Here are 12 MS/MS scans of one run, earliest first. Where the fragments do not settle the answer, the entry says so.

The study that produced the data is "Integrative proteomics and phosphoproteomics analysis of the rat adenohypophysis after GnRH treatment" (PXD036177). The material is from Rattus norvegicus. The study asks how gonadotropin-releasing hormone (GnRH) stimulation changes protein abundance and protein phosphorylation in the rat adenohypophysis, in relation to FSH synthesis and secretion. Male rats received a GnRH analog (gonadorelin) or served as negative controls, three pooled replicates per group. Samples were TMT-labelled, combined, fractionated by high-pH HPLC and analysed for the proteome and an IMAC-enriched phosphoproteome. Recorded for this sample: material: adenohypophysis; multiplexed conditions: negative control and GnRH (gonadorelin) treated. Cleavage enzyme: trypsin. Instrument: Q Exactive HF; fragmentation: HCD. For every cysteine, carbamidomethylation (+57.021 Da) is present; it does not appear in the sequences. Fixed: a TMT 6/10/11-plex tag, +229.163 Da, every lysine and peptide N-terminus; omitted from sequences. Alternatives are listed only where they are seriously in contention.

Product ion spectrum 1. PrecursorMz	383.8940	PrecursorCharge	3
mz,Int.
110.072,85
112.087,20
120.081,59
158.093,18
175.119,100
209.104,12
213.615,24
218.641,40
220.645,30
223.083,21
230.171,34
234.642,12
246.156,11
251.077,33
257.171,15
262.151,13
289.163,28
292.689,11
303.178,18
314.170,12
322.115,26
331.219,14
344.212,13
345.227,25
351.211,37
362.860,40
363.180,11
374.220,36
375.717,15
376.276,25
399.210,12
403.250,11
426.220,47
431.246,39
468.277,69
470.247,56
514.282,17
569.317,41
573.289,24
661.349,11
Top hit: THLVAHSR (99%)
Modified residues: only the fixed ones
Organism: Rattus norvegicus
What each peak is:
ion	m/z
imm(H)	110.072
imm(R-NH3)	112.087
y1-NH3	158.093
y1	175.119
intact tag	230.171
b2++	234.642
y2	262.151
b1	331.219
y3	399.210
b2	468.277
y4	470.247
y5	569.317

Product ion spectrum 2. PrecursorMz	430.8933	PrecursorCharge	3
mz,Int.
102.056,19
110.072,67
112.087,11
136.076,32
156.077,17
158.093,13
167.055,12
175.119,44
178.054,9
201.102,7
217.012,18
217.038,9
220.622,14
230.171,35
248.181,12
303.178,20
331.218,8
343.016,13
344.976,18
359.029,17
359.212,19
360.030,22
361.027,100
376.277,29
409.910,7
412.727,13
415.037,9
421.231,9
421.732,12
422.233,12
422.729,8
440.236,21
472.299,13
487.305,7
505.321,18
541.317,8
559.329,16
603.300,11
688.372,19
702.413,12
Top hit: ELSEYHQR (99%)
Modified residues: only the fixed ones
Organism: Rattus norvegicus
What each peak is:
ion	m/z
imm(E)	102.056
imm(H)	110.072
imm(R-NH3)	112.087
imm(Y)	136.076
y1-NH3	158.093
y1	175.119
y3++	220.622
intact tag	230.171
y2	303.178
a1	331.218
b1	359.212
y3	440.236
b2	472.299
b3-H2O	541.317
b3	559.329
y4	603.300
b4	688.372

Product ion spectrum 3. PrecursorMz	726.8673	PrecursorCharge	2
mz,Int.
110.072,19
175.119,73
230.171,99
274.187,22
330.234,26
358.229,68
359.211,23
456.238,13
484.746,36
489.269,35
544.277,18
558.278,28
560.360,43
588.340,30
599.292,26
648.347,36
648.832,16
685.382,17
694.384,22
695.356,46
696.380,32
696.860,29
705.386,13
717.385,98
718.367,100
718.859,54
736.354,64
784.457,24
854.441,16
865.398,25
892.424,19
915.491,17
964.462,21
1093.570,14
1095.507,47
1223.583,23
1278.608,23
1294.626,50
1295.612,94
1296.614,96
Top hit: QMVEHGGFYR (99%)
Modified residues: only the fixed ones
What each peak is:
ion	m/z
imm(H)	110.072
y1	175.119
intact tag	230.171
a1	330.234
b1	358.229
b6++	456.238
b7++	484.746
b2	489.269
b8++	558.278
b3	588.340
y5	599.292
b4	717.385
y6	736.354
b5	854.441
y7	865.398
y8	964.462
y9	1095.507
b9	1278.608

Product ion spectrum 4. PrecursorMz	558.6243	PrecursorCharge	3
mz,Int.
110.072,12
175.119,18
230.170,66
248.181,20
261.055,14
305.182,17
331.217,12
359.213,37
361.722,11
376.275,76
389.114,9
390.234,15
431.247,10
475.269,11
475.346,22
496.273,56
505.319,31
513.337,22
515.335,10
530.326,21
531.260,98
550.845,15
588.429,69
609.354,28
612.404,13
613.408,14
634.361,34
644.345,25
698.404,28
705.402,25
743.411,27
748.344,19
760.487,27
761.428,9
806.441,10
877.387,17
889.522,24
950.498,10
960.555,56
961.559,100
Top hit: NSVPAVEGEQAGMR (90%)
Modified residues: only the fixed ones
Organism: Rattus norvegicus
What each peak is:
ion	m/z
y1	175.119
intact tag	230.170
b2	431.247
b4-H2O	609.354
b5	698.404
y7	748.344
y8	877.387

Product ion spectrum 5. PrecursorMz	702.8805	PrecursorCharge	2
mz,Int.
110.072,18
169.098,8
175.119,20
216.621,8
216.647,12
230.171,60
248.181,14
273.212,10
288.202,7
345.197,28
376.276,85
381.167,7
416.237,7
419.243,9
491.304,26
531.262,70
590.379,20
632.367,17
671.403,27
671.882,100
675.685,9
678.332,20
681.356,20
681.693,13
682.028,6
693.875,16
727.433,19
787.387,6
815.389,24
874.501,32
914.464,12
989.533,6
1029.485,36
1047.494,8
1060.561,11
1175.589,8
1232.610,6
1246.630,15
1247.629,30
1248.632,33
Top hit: DADFHVDK (99%)
Modified residues: only the fixed ones
What each peak is:
ion	m/z
imm(H)	110.072
intact tag	230.171
b1	345.197
y1	376.276
b2	416.237
y2	491.304
b3	531.262
y3	590.379
b4	678.332
precursor-H2O++	693.875
y4	727.433
b5	815.389
y5	874.501
b6	914.464
y6	989.533
b7	1029.485
y7	1060.561

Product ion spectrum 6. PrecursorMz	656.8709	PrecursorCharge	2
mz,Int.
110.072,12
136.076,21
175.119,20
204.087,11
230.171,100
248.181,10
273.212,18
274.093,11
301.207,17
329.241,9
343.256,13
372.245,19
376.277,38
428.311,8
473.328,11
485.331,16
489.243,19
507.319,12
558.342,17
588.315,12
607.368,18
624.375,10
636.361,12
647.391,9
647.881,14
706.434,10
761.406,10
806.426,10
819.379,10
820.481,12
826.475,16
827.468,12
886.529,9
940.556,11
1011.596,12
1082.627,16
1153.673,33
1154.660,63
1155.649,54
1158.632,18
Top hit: GNYLEMK (90%)
Modified residues: only the fixed ones
What each peak is:
ion	m/z
imm(Y)	136.076
intact tag	230.171
y1	376.277
y2	507.319
y3	636.361
b5	806.426

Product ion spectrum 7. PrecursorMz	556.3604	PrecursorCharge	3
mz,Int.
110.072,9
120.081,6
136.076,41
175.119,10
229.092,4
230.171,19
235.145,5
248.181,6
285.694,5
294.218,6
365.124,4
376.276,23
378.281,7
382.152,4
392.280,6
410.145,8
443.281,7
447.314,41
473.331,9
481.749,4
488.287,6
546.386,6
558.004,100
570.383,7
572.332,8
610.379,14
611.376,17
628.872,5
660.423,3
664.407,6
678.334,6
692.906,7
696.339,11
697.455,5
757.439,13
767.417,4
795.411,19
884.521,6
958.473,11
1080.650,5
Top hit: KPVPLIESGIR (90%)
Modified residues: only the fixed ones
What each peak is:
ion	m/z
y1	175.119
intact tag	230.171
b1++	294.218
b3++	392.280
y8	884.521
y10	1080.650

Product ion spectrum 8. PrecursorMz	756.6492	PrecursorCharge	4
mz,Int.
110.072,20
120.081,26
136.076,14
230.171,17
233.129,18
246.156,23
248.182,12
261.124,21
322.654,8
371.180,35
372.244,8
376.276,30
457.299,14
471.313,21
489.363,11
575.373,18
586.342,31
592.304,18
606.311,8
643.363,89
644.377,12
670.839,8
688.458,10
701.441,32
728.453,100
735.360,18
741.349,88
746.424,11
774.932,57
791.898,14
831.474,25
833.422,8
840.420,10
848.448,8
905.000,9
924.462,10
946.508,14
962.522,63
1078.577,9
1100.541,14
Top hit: LERPIHLACTAGIFDPYVPPEGDAR (90%)
Modified residues: only the fixed ones
Organism: Rattus norvegicus
What each peak is:
ion	m/z
imm(H)	110.072
imm(F)	120.081
imm(Y)	136.076
intact tag	230.171
int PY-CO	233.129
y2	246.156
int PY	261.124
y6++	322.654
y7++	371.180
y7	741.349
b11++	746.424
b12++	774.932
b13++	831.474
y8	840.420
b14++	905.000
b15++	962.522
y10	1100.541

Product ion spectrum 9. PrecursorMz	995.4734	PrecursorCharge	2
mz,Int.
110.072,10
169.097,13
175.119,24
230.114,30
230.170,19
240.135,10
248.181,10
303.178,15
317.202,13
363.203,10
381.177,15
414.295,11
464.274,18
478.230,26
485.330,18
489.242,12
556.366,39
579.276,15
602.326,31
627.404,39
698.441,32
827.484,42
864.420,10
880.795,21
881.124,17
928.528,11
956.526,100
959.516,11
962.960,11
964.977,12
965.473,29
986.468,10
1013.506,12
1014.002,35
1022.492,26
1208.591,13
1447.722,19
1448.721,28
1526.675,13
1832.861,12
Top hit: SFPAFQAFCETQGDR (60%)
What each peak is:
ion	m/z
y1	175.119
intact tag	230.170
b1	317.202
b2	464.274
precursor-H2O++	986.468
y13	1526.675
Probably co-isolated: ALAAAAEEPPPADTPAASVSAFDLGEQR, 3+, precursor 994.51. Ions: y2 303.178, b3 485.330, y4 489.242, b4 556.366, y5 602.326, b5 627.404, b6 698.441, b7 827.484, y7 864.420, b8 956.526, y9 1022.492, y11 1208.591, y14 1447.722

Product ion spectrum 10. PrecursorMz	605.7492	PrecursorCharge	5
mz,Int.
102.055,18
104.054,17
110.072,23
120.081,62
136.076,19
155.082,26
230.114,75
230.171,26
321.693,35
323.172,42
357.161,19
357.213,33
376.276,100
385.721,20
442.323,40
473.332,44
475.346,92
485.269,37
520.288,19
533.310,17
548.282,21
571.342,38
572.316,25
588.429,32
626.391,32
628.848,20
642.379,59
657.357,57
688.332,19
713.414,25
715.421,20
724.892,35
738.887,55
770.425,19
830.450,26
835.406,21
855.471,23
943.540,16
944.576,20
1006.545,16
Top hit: GAAAAAAGQAGTVPPGAPGAPPLPGMAIVK (90%)
Modified residues: only the fixed ones
What each peak is:
ion	m/z
imm(M)	104.054
int AGT	230.114
intact tag	230.171
int PPGA	323.172
int PGMA	357.161
y1	376.276
y2	475.346
int PGAPPL	533.310
b5	571.342
y3	588.429
y10++	626.391
b6	642.379
b7	713.414
b8	770.425
y7	944.576

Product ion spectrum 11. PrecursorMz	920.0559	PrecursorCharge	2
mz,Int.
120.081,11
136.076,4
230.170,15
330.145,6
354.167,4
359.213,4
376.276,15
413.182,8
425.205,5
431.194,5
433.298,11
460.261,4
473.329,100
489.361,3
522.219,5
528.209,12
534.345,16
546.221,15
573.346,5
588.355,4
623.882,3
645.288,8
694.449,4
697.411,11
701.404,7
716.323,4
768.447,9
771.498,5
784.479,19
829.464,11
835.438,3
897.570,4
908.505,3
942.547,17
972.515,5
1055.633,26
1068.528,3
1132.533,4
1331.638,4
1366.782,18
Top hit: ETLQQLLPVDPK (99%)
Modified residues: only the fixed ones
What each peak is:
ion	m/z
intact tag	230.170
b1	359.213
y1	376.276
b2	460.261
y2	473.329
b3	573.346
y3	588.355
b4	701.404
y5	784.479
b5	829.464
y6	897.570
b6	942.547
b7	1055.633
b10	1366.782

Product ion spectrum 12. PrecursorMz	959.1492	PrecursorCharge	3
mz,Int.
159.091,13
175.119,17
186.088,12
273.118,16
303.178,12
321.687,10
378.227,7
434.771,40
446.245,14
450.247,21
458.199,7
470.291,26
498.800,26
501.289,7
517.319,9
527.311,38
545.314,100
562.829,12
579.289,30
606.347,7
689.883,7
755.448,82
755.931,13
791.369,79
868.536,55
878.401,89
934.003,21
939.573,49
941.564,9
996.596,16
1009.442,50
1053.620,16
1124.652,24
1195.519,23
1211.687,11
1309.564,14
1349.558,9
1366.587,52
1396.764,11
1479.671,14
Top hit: DTVPLLAGGASGQLGNWMSPDEFQR (99%)
Modified residues: only the fixed ones
What each peak is:
ion	m/z
imm(W)	159.091
y1	175.119
int GQ	186.088
int SGQ	273.118
y2	303.178
b2	446.245
y3	450.247
a3	517.319
b3	545.314
y4	579.289
b5	755.448
y6	791.369
b6	868.536
y7	878.401
b7	939.573
b8	996.596
y8	1009.442
b9	1053.620
b10	1124.652
y9	1195.519
b11	1211.687
y10	1309.564
y11-NH3	1349.558
y11	1366.587
b13	1396.764
y12	1479.671